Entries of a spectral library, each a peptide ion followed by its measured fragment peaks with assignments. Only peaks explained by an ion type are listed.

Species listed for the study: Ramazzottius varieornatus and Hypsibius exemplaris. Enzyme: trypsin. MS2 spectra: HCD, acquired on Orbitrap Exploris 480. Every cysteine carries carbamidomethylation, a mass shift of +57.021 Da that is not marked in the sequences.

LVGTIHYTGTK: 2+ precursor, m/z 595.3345
129.102	63	y(1)-H2O
130.086	66	y(1)-NH3
147.113	86	y(1)
185.165	955	a(2)
213.160	243	b(2)
248.160	41	y(2)
270.182	69	b(3)
305.183	42	y(3)
353.219	59	b(4)-H2O
353.680	90	y(6)^2
371.230	51	b(4)
406.229	102	y(4)
460.746	57	y(8)^2
480.248	80	y(9)-H2O^2
489.256	323	y(9)^2
529.786	58	y(10)-H2O^2
538.790	270	y(10)^2
569.294	212	y(5)
586.327	30	precursor-H2O^2
621.372	34	b(6)
688.344	39	y(6)-H2O
706.352	371	y(6)
819.437	142	y(7)
920.483	80	y(8)
959.496	180	y(9)-H2O
977.505	999	y(9)
1076.576	117	y(10)
Reliability: 99%

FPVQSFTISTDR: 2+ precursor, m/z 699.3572
169.133	254	int(PV-CO)
175.119	124	y(1)
197.130	159	int(PV)
217.135	316	a(2)
228.133	57	int(VQ)
245.128	503	b(2)
325.188	192	int(PVQ)
344.198	183	b(3)
472.257	63	b(4)
478.230	107	y(4)
518.759	83	y(9)-H2O^2
591.310	104	y(5)
625.822	299	y(11)^2
692.359	238	y(6)
839.423	231	y(7)
926.457	818	y(8)
1037.495	196	y(9)-NH3
1054.516	999	y(9)
1153.579	554	y(10)
1250.635	97	y(11)
Reliability: 99%

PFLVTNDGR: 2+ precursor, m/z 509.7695
120.081	123	immonium F
158.092	30	y(1)-NH3
175.120	23	y(1)
201.124	12	int(VT)
217.134	999	a(2)
232.141	359	y(2)
233.166	49	int(FL-CO)
245.129	746	b(2)
261.160	41	int(FL)
347.166	14	y(3)
358.213	259	b(3)
429.288	50	a(4)
430.191	12	int(VTND)
444.184	14	y(4)-NH3
457.277	28	b(4)
461.207	80	y(4)
500.767	13	precursor-H2O^2
545.236	29	y(5)-NH3
562.258	458	y(5)
644.301	14	y(6)-NH3
661.327	684	y(6)
757.390	35	y(7)-NH3
774.411	990	y(7)
903.466	18	y(8)-H2O
921.479	545	y(8)
Reliability: 99%

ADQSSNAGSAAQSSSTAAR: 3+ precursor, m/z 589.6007
159.076	69	a(2)
175.119	100	y(1)
187.071	155	b(2)
198.088	91	int(QS-H2O)
200.105	103	int(AQ)
216.097	89	int(QS)
244.092	104	int(DQ)
246.157	71	y(2)
273.121	58	int(SNA)
287.136	92	a(3)
315.129	148	b(3)
317.193	92	y(3)
395.196	208	y(8)-H2O^2
418.242	164	y(4)
471.180	68	b(5)-H2O
505.274	354	y(5)
592.307	465	y(6)
674.277	91	b(7)
679.339	999	y(7)
789.389	99	y(8)-H2O
790.375	250	y(8)-NH3
800.323	140	b(9)-H2O
807.397	496	y(8)
818.329	83	b(9)
871.360	55	b(10)-H2O
878.435	308	y(9)
943.377	71	b(11)-NH3
Reliability: 99%